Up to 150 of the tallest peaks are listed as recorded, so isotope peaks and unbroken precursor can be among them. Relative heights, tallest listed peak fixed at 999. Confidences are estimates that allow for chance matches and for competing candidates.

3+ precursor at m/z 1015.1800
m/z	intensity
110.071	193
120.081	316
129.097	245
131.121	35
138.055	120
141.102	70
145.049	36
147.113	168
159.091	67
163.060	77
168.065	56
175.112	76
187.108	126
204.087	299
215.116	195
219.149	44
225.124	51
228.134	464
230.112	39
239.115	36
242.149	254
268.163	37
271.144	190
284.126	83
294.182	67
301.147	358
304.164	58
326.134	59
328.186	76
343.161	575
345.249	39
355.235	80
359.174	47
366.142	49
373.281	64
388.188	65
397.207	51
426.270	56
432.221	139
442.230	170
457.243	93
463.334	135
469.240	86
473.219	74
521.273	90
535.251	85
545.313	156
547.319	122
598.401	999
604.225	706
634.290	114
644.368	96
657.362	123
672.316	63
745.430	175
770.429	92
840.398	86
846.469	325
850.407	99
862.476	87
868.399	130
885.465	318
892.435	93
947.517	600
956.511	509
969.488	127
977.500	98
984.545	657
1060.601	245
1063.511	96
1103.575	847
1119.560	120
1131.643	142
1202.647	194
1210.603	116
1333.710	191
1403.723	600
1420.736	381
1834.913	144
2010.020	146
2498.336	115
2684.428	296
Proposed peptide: LQLASTDYGNFLSNVSSDALTTTVIQER
Confidence in the match: almost certain
Could also be: n/a
Modifications: none | Chemical formula: C131H211N35O48 | Theoretical neutral mass: 3042.5146 Da | Backbone bonds with an ion: 16 of 27
Peak annotations:
y(8)	947.517
y(13)-NH3	1403.723
y(13)	1420.736
y(7)	846.469
imm F	120.081
b(2)	242.149
y(9)	1060.601
y(12)	1333.710
y(6)	745.430
y(4)	545.313
y(10)	1131.643
y(3)	432.221
y(5)	644.368
b(10)	1063.511
b(8)	892.435
b(3)	355.235
y(2)	304.164
b(4)	426.270
b(2)-NH3	225.124

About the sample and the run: Protease used: trypsin.